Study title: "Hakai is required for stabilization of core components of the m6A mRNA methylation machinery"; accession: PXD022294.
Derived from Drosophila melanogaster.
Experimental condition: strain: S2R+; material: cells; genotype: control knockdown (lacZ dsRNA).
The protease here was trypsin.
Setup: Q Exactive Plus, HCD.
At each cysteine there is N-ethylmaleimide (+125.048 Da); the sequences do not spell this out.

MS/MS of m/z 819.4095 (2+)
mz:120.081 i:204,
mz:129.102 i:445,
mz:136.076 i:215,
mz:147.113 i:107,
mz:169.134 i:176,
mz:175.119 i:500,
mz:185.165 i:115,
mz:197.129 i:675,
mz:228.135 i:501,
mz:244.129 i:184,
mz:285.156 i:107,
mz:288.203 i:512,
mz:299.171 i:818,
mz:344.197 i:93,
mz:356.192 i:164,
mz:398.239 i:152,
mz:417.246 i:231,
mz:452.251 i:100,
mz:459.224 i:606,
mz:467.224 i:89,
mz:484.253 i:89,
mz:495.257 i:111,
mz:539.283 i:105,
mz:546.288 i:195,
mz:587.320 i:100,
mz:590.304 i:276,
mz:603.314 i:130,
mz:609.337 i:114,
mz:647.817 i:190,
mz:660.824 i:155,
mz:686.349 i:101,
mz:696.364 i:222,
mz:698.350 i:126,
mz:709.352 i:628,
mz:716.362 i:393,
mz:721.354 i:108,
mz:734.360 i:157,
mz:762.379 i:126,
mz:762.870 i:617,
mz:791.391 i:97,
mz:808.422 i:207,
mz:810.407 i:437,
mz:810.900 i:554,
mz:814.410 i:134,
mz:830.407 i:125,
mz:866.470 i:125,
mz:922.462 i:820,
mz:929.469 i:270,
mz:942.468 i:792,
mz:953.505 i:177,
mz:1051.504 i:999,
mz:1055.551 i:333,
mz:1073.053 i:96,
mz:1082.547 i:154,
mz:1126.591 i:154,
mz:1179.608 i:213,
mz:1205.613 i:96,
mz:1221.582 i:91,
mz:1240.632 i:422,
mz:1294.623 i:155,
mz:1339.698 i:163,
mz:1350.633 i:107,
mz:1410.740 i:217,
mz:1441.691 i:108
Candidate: (+26.02)-LGFDKENVYEELR 75%
Neutral mass: 1636.804 Da
Peak assignments: imm(F) (120.081) | imm(Y) (136.076) | a2 (169.134) | y1 (175.119) | b2 (197.129) | DK internal (244.129) | y2 (288.203) | b3 (344.197) | y3 (417.246) | b4 (459.224) | y4 (546.288) | b5 (587.320) | y9++ (590.304) | y10++ (647.817) | b6-H2O (698.350) | y5 (709.352) | b6 (716.362) | y11++ (721.354) | y6-NH3 (791.391) | y6 (808.422) | p-H2O++ (810.407) | p-NH3++ (810.900) | b7 (830.407) | y7 (922.462) | b8 (929.469) | y8 (1051.504) | y9 (1179.608) | b10 (1221.582) | y10 (1294.623) | b11 (1350.633) | y11 (1441.691)